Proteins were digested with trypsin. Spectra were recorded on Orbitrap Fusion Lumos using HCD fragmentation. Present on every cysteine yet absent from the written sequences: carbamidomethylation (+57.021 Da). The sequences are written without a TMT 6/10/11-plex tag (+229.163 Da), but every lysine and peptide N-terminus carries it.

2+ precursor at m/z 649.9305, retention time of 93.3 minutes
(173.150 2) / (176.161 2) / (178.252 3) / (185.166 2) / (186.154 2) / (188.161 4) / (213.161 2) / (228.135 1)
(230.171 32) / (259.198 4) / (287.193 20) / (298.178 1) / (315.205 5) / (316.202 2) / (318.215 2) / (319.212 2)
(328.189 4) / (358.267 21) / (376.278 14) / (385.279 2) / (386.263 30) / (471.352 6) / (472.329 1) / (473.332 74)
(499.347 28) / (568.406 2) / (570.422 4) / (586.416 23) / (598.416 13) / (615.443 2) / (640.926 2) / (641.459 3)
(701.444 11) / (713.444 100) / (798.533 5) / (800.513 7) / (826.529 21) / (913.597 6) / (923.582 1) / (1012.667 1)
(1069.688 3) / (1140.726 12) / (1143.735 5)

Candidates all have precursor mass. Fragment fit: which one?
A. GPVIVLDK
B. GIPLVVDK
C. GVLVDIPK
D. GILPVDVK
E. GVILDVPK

C: GVLVDIPK. Matched b and y ions by option: 4 for A, 4 for B, 14 for C, 4 for D and 10 for E.

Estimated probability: 0.99
Explained peaks:
y1 376.278
y2 473.332
y3 586.416
y4 701.444
y5 800.513
y6 913.597
y7 1012.667
b1 287.193
b2 386.263
b3 499.347
b4 598.416
b5 713.444
b6 826.529
b7 923.582
y3-H2O 568.406
a1 259.198
a2 358.267
a3 471.352
a4 570.422
a6 798.533
parent-H2O^2 640.926
int. VL-CO 185.166
int. VL 213.161
int. LVD 328.189
whole tag 230.171